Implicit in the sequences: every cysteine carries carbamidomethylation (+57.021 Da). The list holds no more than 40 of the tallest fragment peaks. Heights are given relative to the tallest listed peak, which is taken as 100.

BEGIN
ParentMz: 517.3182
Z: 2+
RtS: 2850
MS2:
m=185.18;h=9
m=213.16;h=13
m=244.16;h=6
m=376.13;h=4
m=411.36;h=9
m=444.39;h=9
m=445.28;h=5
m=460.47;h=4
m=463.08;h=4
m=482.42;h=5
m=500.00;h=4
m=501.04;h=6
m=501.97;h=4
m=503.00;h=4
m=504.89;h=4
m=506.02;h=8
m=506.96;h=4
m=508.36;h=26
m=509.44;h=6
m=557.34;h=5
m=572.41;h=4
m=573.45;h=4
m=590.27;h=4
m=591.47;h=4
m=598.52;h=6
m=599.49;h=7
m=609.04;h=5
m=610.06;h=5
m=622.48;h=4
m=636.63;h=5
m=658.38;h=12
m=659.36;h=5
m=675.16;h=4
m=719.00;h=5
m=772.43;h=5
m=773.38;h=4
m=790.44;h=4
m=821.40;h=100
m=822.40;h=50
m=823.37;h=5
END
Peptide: LVYTLTVPK
Probability: 99%
Also possible: -
Chemical formula: C50H84N10O13
Calculated monoisotopic mass: 1032.6219 Da
Mass error: -0.1 ppm
Matched intensity: 70%
Protein's organism: Mus musculus
Precursor neutral mass: 1032.622 Da
Residues the ladder does not order: L1-V2, T6-V7, P8-K9
Fragment assignments: 244.16 -> y2, 444.39 -> y4, 557.34 -> y5, 658.38 -> y6, 821.40 -> y7, 411.36 -> y7++, 213.16 -> b2, 376.13 -> b3, 590.27 -> b5, 790.44 -> b7, 572.41 -> b5-H2O, 772.43 -> b7-H2O, 185.18 -> a2, 508.36 -> parent-H2O++, 659.36 -> y6 M+1, 822.40 -> y7 M+1

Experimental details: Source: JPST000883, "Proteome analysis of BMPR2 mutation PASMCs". Species: Mus musculus. Experimental condition: material: pulmonary artery smooth muscle cells; genotype: BMPR2 mutant, PERK conditional knockout; treatment: hypoxia. Enzymatic digestion was performed using trypsin. The instrument was Orbitrap Fusion ETD. Fragment m/z values are accurate only to about 0.5.